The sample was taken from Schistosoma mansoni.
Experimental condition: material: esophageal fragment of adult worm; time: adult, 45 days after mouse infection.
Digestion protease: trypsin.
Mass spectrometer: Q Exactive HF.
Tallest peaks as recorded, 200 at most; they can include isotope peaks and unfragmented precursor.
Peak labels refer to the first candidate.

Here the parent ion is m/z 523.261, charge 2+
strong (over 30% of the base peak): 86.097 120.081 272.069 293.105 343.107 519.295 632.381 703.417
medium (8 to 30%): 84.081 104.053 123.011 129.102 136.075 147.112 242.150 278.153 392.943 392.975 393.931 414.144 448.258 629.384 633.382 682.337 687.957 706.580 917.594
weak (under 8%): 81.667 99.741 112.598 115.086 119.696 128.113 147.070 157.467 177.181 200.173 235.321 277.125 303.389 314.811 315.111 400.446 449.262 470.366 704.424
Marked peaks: y1 +K = 147.112, y2 +M = 278.153, y4 +GL = 448.258, y5 +A = 519.295, y6 +I = 632.381, y7 +A = 703.417, b3 +C(+39.99)GA = 272.069, b4 +A = 343.107, b5 +A = 414.144, y1-H2O = 129.102, a4 = 315.111, int(IAG) = 242.150, imm. K-NH3 = 84.081, imm. L/I = 86.097, imm. M = 104.053, y4 iso1 = 449.262, y6 iso1 = 633.382, y7 iso1 = 704.424
Call: C(+39.99)GAAAIAGLMK
Probability correct: 70%